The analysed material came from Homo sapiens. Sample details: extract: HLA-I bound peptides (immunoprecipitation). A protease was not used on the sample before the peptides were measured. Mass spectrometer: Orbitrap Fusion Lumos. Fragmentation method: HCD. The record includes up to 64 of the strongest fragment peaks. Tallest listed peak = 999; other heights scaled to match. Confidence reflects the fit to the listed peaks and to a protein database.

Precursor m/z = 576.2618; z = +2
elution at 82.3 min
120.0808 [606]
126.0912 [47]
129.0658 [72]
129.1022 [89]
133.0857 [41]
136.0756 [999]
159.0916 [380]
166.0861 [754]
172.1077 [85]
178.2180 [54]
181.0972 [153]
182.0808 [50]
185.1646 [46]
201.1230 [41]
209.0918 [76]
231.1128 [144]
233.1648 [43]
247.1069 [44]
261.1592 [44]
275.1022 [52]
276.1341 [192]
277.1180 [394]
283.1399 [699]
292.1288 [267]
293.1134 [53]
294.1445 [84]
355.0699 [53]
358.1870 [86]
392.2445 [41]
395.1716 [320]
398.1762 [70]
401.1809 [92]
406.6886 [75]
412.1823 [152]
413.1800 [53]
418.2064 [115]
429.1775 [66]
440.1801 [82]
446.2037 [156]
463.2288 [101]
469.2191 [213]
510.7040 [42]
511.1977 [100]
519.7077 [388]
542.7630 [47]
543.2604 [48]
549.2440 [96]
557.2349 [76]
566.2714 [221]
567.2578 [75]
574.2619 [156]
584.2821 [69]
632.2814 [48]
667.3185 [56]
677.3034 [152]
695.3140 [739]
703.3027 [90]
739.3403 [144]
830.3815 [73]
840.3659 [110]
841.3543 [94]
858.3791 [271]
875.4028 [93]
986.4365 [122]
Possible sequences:
#1 EPWPGQYQF	0.99
PTMs: none
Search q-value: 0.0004
Protein: Beta-galactosidase (GLB1, P16278)
Location: 90-98
Stretches of unproven order: E1-W3, P4-G5
Peak labels: imm. F 120.0808 | imm. Y 136.0756 | imm. W 159.0916 | y_1 166.0861 | b_2-H2O 209.0918 | y_2-H2O 276.1341 | y_2-NH3 277.1180 | internal PGQ 283.1399 | internal QY 292.1288 | y_2 294.1445 | b_3-H2O 395.1716 | b_3 413.1800 | y_3-NH3 440.1801 | internal PGQY 446.2037 | internal WPGQ 469.2191 | b_5-H2O 549.2440 | internal PWPGQ 566.2714 | b_5 567.2578 | internal PGQYQ 574.2619 | a_6 667.3185 | b_6-H2O 677.3034 | b_6 695.3140 | y_6 739.3403 | a_7 830.3815 | b_7-H2O 840.3659 | b_7-NH3 841.3543 | b_7 858.3791 | b_8 986.4365